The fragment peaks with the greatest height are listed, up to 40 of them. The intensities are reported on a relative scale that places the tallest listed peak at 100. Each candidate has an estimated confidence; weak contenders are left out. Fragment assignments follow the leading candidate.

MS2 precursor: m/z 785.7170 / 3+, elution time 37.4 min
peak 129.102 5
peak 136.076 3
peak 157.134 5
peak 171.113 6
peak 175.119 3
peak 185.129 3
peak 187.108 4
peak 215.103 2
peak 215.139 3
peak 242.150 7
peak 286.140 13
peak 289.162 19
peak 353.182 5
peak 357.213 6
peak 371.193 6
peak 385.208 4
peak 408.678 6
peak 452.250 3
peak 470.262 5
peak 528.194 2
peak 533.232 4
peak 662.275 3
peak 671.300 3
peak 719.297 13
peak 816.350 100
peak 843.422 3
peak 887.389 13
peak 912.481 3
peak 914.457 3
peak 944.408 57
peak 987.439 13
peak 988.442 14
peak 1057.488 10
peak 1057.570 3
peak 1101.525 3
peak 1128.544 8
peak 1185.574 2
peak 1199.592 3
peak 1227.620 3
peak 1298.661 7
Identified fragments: y(1) at 175.119, y(2) at 289.162, y(4) at 533.232, y(5) at 662.275, y(6) at 719.297, y(7) at 816.350, y(7)++ at 408.678, y(8) at 887.389, y(9) at 944.408, y(10) at 1057.488, b(2) at 171.113, b(3) at 286.140, b(4) at 385.208, b(7) at 671.300, b(9) at 912.481, b(11) at 1128.544, b(12) at 1227.620, b(13) at 1298.661, a(4) at 357.213, int AI-CO at 157.134, int AI at 185.129, int DV-CO at 187.108, int DV at 215.103, int LT at 215.139, int AIG at 242.150, int PGEED at 528.194
Ranked matches:
- LGDVNGDKLTDVAIGAPGEEDNR, 0.99
Elemental formula: C97H159N29O39
Intensity explained: 82%
Protein: Integrin alpha-M (ITGAM, P11215)
Position in protein: 527-549
Organism: Homo sapiens
Residues the ladder does not order: L1-G2, N5-D7, K8-L9, T10-D11, E20-D21

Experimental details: Species of origin: Homo sapiens. The fragmentation method was HCD.